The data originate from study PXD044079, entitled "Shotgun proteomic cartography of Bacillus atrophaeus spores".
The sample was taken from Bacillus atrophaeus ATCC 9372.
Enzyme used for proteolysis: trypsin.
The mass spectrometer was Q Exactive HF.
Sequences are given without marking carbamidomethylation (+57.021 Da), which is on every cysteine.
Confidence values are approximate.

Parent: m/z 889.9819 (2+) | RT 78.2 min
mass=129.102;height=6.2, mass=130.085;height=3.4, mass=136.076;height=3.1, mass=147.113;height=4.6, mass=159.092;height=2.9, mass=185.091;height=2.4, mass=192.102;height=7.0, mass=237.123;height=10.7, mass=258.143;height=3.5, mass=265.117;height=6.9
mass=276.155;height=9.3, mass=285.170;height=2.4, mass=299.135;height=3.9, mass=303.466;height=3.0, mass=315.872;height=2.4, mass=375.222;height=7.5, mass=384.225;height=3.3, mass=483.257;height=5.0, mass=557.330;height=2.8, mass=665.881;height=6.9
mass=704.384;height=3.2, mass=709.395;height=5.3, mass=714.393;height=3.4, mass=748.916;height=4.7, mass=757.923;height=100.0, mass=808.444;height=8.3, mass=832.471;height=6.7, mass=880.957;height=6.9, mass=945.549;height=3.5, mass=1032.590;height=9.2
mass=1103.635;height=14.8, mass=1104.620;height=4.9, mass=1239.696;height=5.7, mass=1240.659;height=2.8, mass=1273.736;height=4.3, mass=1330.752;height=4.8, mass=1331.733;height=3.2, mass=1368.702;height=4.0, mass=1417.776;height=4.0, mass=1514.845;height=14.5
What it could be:
1) YTPSGGLASLKESIVEK: 0.99
Elemental formula: C79H131N19O27; Bond coverage: 13 of 16; Source protein: Aminotransferase (BATR1942_09045, A0ABM5LXR9); Position in protein: 63-79; Neutral mass: 1777.949 Da; Residues whose order the peaks leave open: G6-L7, E12-I14
Peak identities:
129.102 → y1-H2O
130.085 → y1-NH3
136.076 → immonium Y
147.113 → y1
185.091 → int PS
237.123 → a2
258.143 → y2-H2O
265.117 → b2
276.155 → y2
299.135 → int PSGG
375.222 → y3
483.257 → int PSGGLA
557.330 → y5-H2O
665.881 → y13++
704.384 → y6
709.395 → y14++
748.916 → y15-H2O++
757.923 → y15++
808.444 → y16++
832.471 → y7
945.549 → y8
1032.590 → y9
1103.635 → y10
1273.736 → y12
1330.752 → y13
1417.776 → y14
1514.845 → y15